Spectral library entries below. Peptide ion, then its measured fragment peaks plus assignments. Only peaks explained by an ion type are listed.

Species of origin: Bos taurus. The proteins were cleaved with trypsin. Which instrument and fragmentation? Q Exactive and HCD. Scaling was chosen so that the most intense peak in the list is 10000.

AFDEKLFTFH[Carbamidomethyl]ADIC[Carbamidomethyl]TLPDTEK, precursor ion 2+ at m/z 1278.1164
191.118 [567] a2 | 213.087 [971] internal PD | 219.114 [688] b2 | 245.077 [586] internal DE | 258.145 [707] y2-H2O | 263.102 [390] internal FD
276.156 [535] y2 | 296.125 [485] internal PDT-H2O | 314.136 [1085] internal PDT | 334.140 [1533] b3 | 377.203 [2510] y3 | 435.189 [451] a4
443.175 [1105] internal PDTE | 463.183 [1055] b4 | 492.231 [700] y4 | 571.273 [1194] y5-H2O | 589.283 [10000] y5 | 591.279 [934] b5
686.352 [958] b6-H2O | 702.364 [879] y6 | 704.362 [2563] b6 | 803.411 [457] y7 | 851.427 [880] b7 | 918.926 [539] b15-NH3^2+
927.433 [496] b15^2+ | 963.448 [686] y8 | 1076.533 [879] y9 | 1269.606 [700] parent-NH3^2+ | 1293.632 [834] b10 | 1456.677 [624] y12
1457.674 [626] y12 iso1 | 1479.707 [1802] b12 | 1592.774 [475] b13 | 1593.764 [638] b13 iso1 | 1835.836 [681] b15-H2O | 1851.861 [1125] y15
1852.872 [1467] y15 iso1 | 1853.847 [1060] b15 | 1938.942 [1138] a16 | 1948.921 [1096] b16-H2O | 1964.950 [494] y16 | 1966.954 [2622] b16
2179.019 [572] b18
Confidence in the match: probable, 90%